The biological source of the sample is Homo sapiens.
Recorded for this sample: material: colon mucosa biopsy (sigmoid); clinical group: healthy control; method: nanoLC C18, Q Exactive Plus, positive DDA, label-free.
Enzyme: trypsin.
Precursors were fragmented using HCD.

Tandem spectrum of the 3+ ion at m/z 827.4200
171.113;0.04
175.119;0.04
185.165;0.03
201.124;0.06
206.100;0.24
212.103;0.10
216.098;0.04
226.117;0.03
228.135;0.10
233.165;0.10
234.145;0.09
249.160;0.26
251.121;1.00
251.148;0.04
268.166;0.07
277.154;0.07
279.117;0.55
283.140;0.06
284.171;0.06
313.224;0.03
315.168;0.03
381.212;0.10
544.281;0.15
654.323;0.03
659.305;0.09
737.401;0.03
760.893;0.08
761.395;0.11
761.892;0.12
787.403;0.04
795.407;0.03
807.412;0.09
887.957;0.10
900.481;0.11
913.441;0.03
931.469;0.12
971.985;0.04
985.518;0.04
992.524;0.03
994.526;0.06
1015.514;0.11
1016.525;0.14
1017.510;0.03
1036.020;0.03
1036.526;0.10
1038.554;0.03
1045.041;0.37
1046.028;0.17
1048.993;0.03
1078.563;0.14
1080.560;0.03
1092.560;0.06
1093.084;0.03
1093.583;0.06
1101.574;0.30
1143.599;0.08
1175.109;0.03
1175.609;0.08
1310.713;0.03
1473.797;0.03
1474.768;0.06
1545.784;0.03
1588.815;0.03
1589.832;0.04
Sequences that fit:
* MFIGGLSWDTTKKDLKDYFSK	99%
Mods: none | Calculated monoisotopic mass: 2479.2457 Da | Precursor mass error: -3.0 ppm | Share of listed intensity explained: 62% | Bond coverage: 16 of 20 | Species: Homo sapiens | Residues whose order the peaks leave open: G5-L6, T10-K12, S20-K21
Ion assignments:
171.11,IG internal
201.12,LS internal
228.14,IGG internal
234.15,y2
251.12,a2
279.12,b2
315.17,GGLS internal
381.21,y3
544.28,y4
659.31,y5
737.40,y12²⁺
787.40,y6
887.96,y14²⁺
900.48,y7
931.47,y15²⁺
1015.51,y8
1016.53,y17²⁺
1036.02,y18-H2O²⁺
1036.53,y18-NH3²⁺
1045.04,y18²⁺
1092.56,y19-H2O²⁺
1101.57,y19²⁺
1143.60,y9
1175.11,y20²⁺
1175.61,y20²⁺ isotope
1473.80,y12
1588.82,y13
1589.83,y13 isotope